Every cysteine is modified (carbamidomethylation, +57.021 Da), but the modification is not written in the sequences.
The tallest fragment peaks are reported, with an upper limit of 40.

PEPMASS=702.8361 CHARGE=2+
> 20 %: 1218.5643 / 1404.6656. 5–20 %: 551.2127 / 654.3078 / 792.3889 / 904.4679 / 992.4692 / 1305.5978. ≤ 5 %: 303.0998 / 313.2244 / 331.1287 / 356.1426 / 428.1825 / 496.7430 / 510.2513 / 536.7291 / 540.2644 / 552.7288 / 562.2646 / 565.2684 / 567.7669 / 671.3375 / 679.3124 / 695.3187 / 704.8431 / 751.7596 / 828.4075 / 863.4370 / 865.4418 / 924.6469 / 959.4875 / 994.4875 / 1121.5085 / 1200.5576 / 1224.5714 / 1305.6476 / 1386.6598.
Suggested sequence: VSPEEAIKCEDK (99%)
Elemental formula: C58H97N15O23S | Calculated monoisotopic mass: 1403.6602 Da | Precursor error: -1.8 ppm | Intensity explained: 81% | Bonds covered: 8 of 11 | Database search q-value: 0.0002 | Source protein: Eukaryotic translation initiation factor 2 subunit 1 (Eif2s1, Q6ZWX6) | Residues: 90-101 | Observed mass: 1403.658 Da | Residues the ladder does not order: C9-K12
Fragment assignments: 551.2127 y4; 679.3124 y5; 792.3889 y6; 863.4370 y7; 992.4692 y8; 496.7430 y8^2; 1121.5085 y9; 1218.5643 y10; 1305.5978 y11; 1200.5576 y10-18; 1404.6656 precursor; 313.2244 int. AIK; 356.1426 int. PEE; 540.2644 int. PEEAI

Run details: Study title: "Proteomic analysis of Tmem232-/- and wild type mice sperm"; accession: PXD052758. The sample derives from Mus musculus. Sample details: material: sperm from caudal epididymis; time: 8 weeks old; multiplexed genotypes: Tmem232 knockout and wild type. The sample was digested using trypsin. The instrument in this experiment was timsTOF Pro. The peak lists were processed by MaxQuant, which moves fragments of known charge to their 1+ m/z.